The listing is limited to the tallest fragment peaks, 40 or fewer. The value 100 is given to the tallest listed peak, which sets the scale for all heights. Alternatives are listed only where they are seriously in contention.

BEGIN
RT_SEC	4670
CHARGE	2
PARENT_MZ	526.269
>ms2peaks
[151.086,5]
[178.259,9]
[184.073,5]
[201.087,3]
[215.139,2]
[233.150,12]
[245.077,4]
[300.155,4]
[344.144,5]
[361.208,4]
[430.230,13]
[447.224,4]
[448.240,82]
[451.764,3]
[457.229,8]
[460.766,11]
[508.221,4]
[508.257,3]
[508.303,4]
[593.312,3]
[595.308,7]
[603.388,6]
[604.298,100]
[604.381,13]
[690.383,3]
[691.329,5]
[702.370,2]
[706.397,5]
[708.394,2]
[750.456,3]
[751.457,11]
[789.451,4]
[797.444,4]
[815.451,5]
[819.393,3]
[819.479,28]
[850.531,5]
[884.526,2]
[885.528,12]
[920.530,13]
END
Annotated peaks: {"y2": 233.15, "y3": 361.21, "y4": 448.24, "y5": 595.31, "y6": 708.39, "b2": 245.08, "b3": 344.14, "b4": 457.23, "b5": 604.30, "b6": 691.33, "b7": 819.39, "y2-18": 215.14, "y4-18": 430.23, "y6-18": 690.38, "y7-18": 789.45}
Match: DEVLFSQTL
Probability correct: 99%
Mods: none
Molecular formula: C47H74N10O17
Backbone bonds with an ion: 6 of 8
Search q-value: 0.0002
Protein match: Phosphorylase b kinase regulatory subunit beta (PHKB, Q93100)
Organism: Homo sapiens
Order taken from the database: D1-E2, T8-L9
Likely also present: AEVFPLKVF, charge 2, m/z 525.31; its peaks: b2 201.09, b3 300.16, b4 447.22, y5 603.39, y6 750.46, b8 884.53

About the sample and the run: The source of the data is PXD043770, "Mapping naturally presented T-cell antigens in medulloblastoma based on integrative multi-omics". Organism of origin: Homo sapiens. Sample conditions: material: brain tumor tissue; clinical group: medulloblastoma; extract: HLA class I immunoprecipitation (W6/32). The spectra come from peptides that were not subjected to protease digestion. Spectra were acquired by CID fragmentation; the instrument was Orbitrap Fusion Lumos.